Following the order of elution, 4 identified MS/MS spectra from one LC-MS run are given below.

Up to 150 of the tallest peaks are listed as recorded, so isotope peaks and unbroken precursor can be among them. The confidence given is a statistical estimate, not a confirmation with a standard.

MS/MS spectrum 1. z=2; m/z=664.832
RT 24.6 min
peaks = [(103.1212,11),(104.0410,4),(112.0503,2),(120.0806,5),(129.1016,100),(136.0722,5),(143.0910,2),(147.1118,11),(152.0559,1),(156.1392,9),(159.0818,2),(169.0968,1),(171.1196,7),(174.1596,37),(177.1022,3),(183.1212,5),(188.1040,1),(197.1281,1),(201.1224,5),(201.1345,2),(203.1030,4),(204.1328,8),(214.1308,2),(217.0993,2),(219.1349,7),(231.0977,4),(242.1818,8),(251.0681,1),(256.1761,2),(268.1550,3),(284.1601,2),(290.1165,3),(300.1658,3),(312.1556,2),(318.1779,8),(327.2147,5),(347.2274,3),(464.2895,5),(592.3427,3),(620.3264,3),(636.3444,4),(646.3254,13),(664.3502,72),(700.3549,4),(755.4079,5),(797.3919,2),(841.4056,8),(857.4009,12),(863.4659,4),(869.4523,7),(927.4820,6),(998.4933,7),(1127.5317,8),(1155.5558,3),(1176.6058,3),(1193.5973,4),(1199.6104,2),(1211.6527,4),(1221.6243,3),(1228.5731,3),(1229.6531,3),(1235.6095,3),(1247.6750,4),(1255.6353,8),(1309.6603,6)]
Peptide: VTEENYQFLGK with an M+1 precursor (confidence 99%)
Labelled peaks:
imm. F: 120.08
y(1)-H2O: 129.10
imm. Y: 136.07
y(1): 147.11
b(2): 201.12
y(2): 204.13
b(3)-H2O: 312.16
y(4): 464.29
y(5): 592.34
y(6): 755.41
y(7): 869.45
y(8): 998.49
y(9): 1127.53
y(10): 1228.57

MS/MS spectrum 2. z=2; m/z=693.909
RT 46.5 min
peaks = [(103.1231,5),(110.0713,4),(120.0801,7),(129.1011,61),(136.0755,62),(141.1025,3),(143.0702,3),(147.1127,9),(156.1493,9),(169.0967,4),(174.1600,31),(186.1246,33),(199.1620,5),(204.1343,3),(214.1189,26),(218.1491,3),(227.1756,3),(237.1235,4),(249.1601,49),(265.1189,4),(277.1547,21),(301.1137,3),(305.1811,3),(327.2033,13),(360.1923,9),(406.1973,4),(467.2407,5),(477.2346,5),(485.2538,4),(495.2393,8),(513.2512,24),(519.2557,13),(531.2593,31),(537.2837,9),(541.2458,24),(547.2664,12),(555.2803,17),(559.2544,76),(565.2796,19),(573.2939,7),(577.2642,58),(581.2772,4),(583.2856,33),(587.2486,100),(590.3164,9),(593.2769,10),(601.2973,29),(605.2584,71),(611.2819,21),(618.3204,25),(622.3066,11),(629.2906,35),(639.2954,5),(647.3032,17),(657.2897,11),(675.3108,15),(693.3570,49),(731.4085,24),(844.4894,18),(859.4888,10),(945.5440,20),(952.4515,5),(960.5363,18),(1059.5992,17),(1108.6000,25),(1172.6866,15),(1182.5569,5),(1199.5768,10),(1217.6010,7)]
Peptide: NVIVTGIVLASDGK with an M+1 precursor (confidence 90%)
Labelled peaks:
y(1)-H2O: 129.10
y(1): 147.11
a(2): 186.12
y(2): 204.13
b(2): 214.12
b(3): 327.20
y(4): 406.20
y(5): 477.23
y(6)-NH3: 573.29
y(6): 590.32
y(9): 859.49
y(10): 960.54
y(11): 1059.60
y(12): 1172.69

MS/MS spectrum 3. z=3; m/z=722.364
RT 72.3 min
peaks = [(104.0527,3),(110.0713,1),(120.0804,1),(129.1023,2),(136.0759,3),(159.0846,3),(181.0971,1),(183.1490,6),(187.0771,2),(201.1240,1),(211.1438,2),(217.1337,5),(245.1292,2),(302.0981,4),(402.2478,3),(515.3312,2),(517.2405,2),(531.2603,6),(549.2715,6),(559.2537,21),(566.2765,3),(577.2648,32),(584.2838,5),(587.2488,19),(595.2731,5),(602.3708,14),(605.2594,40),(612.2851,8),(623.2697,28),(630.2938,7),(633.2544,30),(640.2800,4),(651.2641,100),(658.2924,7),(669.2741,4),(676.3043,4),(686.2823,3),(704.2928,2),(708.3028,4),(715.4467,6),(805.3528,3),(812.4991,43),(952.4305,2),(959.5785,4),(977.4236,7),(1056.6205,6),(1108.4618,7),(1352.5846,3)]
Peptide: DADVFKN[+0.9840]GEMPFPISLAVGR with an M+1 precursor (confidence 90%)
Labelled peaks:
imm. M: 104.05
imm. F: 120.08
b(3): 302.10
y(4): 402.25
y(5): 515.33
y(7): 715.45
y(8): 812.50
b(9): 977.42
y(10): 1056.62
b(10): 1108.46
b(12): 1352.58

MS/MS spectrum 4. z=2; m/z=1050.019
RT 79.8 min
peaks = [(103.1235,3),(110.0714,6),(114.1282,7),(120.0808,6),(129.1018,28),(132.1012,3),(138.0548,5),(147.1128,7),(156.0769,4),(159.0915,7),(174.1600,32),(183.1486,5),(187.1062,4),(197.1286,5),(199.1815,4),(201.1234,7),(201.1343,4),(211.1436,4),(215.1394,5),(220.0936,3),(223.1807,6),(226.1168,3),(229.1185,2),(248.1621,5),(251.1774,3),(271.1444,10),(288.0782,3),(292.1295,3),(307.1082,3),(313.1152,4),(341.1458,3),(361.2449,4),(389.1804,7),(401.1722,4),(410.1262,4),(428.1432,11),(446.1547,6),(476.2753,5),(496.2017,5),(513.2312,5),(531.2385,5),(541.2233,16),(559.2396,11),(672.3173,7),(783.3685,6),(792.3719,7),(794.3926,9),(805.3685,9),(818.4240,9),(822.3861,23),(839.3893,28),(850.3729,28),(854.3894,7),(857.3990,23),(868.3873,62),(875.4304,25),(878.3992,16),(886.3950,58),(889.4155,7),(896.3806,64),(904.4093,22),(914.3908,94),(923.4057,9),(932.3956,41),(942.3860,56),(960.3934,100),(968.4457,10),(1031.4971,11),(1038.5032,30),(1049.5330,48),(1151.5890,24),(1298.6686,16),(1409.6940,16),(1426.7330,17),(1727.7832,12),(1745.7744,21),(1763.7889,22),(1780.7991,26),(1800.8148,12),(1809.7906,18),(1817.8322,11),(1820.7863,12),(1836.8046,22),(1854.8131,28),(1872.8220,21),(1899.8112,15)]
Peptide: DGDGTLIQFLYGGDAVDITK with an M+1 precursor (confidence 99%)
Labelled peaks:
imm. F: 120.08
y(1)-H2O: 129.10
y(1): 147.11
y(2): 248.16
b(3): 288.08
y(3): 361.24
b(5)-H2O: 428.14
b(5): 446.15
y(4): 476.28
a(6): 531.24
b(6)-H2O: 541.22
b(6): 559.24
b(7): 672.32
y(8): 818.42
y(9): 875.43
y(10): 1038.50
y(11): 1151.59
y(12): 1298.67
y(13)-NH3: 1409.69
y(13): 1426.73

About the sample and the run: For digestion, trypsin was used.